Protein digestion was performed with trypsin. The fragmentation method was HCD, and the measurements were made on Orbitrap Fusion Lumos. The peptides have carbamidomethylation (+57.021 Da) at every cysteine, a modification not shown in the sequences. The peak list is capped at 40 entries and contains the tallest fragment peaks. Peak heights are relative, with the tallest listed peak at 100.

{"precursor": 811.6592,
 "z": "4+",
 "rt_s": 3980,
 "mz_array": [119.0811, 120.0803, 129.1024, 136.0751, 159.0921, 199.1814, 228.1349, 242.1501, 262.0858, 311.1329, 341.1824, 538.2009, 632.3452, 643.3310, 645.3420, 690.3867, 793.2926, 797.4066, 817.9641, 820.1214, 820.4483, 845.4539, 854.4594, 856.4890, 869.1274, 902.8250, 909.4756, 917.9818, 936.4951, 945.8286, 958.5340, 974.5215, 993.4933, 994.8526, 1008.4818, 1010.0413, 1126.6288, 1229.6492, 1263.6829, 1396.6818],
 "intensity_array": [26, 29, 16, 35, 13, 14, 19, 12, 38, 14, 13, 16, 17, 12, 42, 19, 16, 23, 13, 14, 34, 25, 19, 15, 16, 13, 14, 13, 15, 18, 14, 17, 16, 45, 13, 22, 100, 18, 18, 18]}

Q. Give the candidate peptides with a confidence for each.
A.
1. TCFETFPDKVAIQLNDTHPALSIPELMR [99%]

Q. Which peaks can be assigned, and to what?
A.
120.0803  F immonium
228.1349  int. LN
242.1501  int. IQ
262.0858  b2
341.1824  int. PDK
538.2009  b4
632.3452  y11²⁺
645.3420  y5
797.4066  y14²⁺
820.1214  y22³⁺
820.4483  y22³⁺ 13C
845.4539  y7
869.1274  y23³⁺
902.8250  y24³⁺
909.4756  y16-NH3²⁺
917.9818  y16²⁺
945.8286  y25³⁺
958.5340  y8
974.5215  y17²⁺
994.8526  y26³⁺
1010.0413  y18²⁺
1126.6288  y10
1229.6492  y22²⁺
1263.6829  y11